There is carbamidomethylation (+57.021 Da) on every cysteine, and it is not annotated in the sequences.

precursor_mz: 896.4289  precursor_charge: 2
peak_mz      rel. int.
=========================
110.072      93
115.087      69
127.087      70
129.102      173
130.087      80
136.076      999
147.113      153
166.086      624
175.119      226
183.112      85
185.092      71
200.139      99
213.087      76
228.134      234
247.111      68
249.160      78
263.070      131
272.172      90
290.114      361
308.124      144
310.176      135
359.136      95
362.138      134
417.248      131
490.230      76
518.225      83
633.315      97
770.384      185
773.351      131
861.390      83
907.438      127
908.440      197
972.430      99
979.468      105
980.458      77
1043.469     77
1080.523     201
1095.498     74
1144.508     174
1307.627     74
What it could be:
1. GSYLNITAGTM(ox)EEVYK (probable)
Monoisotopic mass: 1790.8397 Da
Precursor mass error: +2.0 ppm
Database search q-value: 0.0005
Source protein: Ribulose bisphosphate carboxylase large chain (rbcL, Q9TK52)
Residues: 241-256
Taxon: Phaeodactylum tricornutum
Precursor neutral mass: 1790.843 Da
Stretches of unproven order: G1-Y3, L4-I6, G9-V14
Peak annotations: 136.08 [imm(Y)]; 290.11 [b3-18]; 1080.52 [y10-64]; 908.44 [y8-64]; 1144.51 [y10]; 129.10 [y1-18]; 147.11 [y1]; 308.12 [b3]; 310.18 [y2]; 979.47 [y9-64]; 972.43 [y8]; 518.23 [b5-17]; 130.09 [y1-17]; 1043.47 [y9]

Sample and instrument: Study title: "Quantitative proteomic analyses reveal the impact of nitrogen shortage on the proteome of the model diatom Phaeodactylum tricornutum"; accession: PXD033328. The sample is from Phaeodactylum tricornutum. Experimental condition: strain: Pt1 CCMP2561; material: cells; time: 7 days. The protein sample was treated with trypsin for digestion. The fragmentation method was HCD, and the measurements were made on Q Exactive HF.